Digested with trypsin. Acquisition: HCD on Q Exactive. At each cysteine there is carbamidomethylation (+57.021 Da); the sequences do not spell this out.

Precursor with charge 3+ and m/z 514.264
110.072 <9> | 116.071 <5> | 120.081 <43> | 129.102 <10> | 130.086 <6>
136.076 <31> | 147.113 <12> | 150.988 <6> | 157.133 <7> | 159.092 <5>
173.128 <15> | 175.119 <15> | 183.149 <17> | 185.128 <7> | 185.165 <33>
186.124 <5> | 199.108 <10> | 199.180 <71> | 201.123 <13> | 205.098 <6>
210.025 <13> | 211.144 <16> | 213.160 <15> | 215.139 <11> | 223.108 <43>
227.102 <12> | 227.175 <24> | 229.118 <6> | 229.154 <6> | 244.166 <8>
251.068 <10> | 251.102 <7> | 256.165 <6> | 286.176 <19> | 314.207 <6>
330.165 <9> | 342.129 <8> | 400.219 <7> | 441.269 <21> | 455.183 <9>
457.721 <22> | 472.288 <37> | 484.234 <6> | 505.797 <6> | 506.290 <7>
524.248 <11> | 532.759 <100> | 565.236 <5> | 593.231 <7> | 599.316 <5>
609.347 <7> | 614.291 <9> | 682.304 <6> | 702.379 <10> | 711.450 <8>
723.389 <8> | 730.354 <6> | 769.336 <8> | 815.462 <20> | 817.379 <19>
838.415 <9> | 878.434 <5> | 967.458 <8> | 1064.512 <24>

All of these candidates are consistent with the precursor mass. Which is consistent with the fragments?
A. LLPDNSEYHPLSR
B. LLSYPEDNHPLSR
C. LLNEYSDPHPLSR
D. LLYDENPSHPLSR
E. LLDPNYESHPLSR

LLSYPEDNHPLSR (B).

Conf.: almost certain, 99%
Labelled peaks: y(9)++ at 532.759, a(2) at 199.180, SY-CO internal at 223.108, y(4) at 472.288, imm Y at 136.076, b(2) at 227.175, y(9) at 1064.512, PL-CO internal at 183.149, PL internal at 211.144, LS-CO internal at 173.128, y(1) at 175.119, LS internal at 201.123, PE internal at 227.102, y(9)-NH3++ at 524.248, PE-CO internal at 199.108, y(7) at 838.415, imm H at 110.072, y(10)++ at 614.291, y(6) at 723.389, y(8) at 967.458, PED internal at 342.129, SY internal at 251.102, y(5) at 609.347, PEDNH internal at 593.231, b(3) at 314.207, y(8)++ at 484.234